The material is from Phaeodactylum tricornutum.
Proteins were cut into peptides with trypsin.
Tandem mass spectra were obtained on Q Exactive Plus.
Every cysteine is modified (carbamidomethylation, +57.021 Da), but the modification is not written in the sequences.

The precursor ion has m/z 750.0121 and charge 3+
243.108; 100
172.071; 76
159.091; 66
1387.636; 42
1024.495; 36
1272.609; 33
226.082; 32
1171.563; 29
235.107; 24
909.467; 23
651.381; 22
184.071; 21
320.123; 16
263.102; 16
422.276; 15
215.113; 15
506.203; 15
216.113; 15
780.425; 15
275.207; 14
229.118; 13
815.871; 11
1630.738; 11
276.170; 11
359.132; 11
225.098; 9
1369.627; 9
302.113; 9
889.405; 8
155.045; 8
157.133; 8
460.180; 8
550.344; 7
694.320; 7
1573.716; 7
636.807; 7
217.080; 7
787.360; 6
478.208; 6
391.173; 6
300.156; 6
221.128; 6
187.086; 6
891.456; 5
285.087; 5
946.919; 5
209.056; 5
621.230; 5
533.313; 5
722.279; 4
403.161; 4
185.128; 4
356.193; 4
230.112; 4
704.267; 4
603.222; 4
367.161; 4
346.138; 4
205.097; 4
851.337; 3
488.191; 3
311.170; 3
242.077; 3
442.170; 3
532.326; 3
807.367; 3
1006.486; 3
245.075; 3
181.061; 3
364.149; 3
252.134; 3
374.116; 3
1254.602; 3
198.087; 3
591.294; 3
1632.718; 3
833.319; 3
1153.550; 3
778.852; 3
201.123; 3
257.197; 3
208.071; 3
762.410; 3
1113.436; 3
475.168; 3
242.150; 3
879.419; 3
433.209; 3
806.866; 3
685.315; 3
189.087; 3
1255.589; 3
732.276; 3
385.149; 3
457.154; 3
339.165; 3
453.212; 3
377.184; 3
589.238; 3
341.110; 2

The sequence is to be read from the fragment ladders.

With a charge of 3+, the precursor at m/z 750.0121 amounts to 2247.014 Da as a neutral molecule.

y series read C-terminus first; origin at water plus a proton (19.018):
y2 275.207: +256.189 = a mass that would fit K + K
y3 422.276: +147.069 = F
y5 651.381: +229.105 = a gap that may be Q + T (this step gives no order)
y6 780.425: +129.044 = E
y7 909.467: +129.042 = E
y8 1024.495: +115.028 = D
y9 1171.563: +147.068 = F
y10 1272.609: +101.046 = T
y11 1387.636: +115.027 = D
y12 1573.716: +186.080 = W
y13 1630.738: +57.022 = G
MH+ - last y ion: 617.28 = an unread stretch

b series | from N-terminus | start H+ (1.007):
b2 172.071: +171.064 = a gap that may be G + N (this step gives no order)
b3 243.108: +71.037 = A
b4 356.193: +113.085 = L/I

Joining the ladders at b 356.193 and y 1630.738: 262.10 = a gap that may be D + F, or M + M (this step gives no order)

What the steps support is [171.064]AL[262.10]GWDTFDEE[229.105]F[256.189]; they leave the rest open. L stands for leucine or isoleucine, which have the same mass.

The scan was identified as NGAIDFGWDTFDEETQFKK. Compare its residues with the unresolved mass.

NG weighs 171.064, for the gap of 171.064.
DF weighs 262.095, for the gap of 262.10.
TQ weighs 229.106, for the gap of 229.105.
KK weighs 256.190, for the gap of 256.189.
Calculated mass 2247.012 Da; observed 2247.014 Da.

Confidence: almost certain, 99%
Explained peaks:
ion	m/z
b2-17	155.045
int AI-28	157.133
imm W	159.091
b2	172.071
int AI	185.128
int DT-28	189.087
int ID-28	201.123
int FG	205.097
a3	215.113
int DT	217.080
b3-18	225.098
b3-17	226.082
int ID	229.118
int TQ	230.112
int DF-28	235.107
int GAI	242.150
b3	243.108
int DE	245.075
y2-18	257.197
int DF	263.102
y2	275.207
int FK	276.170
int AID	300.156
int WD	302.113
int DFG	320.123
b4-17	339.165
int DTF-18	346.138
b4	356.193
int GWD	359.132
int DTF	364.149
int DEE	374.116
int TQF	377.184
int WDT-18	385.149
int FGW	391.173
int WDT	403.161
y3	422.276
int IDFG	433.209
b5-18	453.212
int GWDT	460.180
int DEET	475.168
int DFGW	506.203
y4-18	532.326
y4-17	533.313
y10^2	636.807
y5	651.381
y11-18^2	685.315
y11^2	694.320
y6-18	762.410
y12-17^2	778.852
y6	780.425
y12^2	787.360
y13-18^2	806.866
y13-18^2 iso1	807.367
y13^2	815.871
y14^2	889.405
y7-18	891.456
y7	909.467
y15^2	946.919
y8-18	1006.486
y8	1024.495
y9-18	1153.550
y9	1171.563
y10-18	1254.602
y10-17	1255.589
y10	1272.609
y11-18	1369.627
y11	1387.636
y12	1573.716
y13	1630.738